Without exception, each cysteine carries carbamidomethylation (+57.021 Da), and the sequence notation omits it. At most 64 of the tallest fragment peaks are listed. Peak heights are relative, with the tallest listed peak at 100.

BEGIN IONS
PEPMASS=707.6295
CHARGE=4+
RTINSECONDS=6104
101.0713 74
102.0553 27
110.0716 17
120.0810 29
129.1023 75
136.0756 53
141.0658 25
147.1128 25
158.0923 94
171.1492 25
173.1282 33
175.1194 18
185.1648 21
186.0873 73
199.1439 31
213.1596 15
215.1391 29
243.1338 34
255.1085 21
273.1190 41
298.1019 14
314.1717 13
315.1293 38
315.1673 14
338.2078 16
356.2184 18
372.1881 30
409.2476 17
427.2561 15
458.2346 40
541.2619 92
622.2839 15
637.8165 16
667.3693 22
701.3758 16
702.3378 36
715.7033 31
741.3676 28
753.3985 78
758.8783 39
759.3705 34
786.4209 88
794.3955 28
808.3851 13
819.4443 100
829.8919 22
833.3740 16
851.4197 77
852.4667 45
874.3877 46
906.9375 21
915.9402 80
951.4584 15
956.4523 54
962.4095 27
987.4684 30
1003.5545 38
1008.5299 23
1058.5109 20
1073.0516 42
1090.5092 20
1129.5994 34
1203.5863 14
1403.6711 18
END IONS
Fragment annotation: 147.1128 is y1 +K; 1008.5299 is y17^2; 1073.0516 is y18^2 +E; 715.7033 is y18^3; 1129.5994 is y19^2 +I; 753.3985 is y19^3; 786.4209 is y20^3 +V; 819.4443 is y21^3 +V; 852.4667 is y22^3 +V; 273.1190 is b3 +GSQ; 372.1881 is b4 +V; 129.1023 is y1-18; 255.1085 is b3-18; 315.1673 is internal SQV; 101.0713 is imm. Q; 102.0553 is imm. E
Leading candidate: GSQVVVIEMELRKDEQSSELRPAVK (90%)
Modifications: none
Share of listed intensity explained: 33%
Bond coverage: 7 of 24

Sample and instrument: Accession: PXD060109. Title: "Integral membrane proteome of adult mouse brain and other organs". The sample originates from Mus musculus. Sample conditions: genotype: wild type; material: skeletal muscle; extract: integral membrane fraction (carbonate-extracted); time: adult. Digestion: trypsin.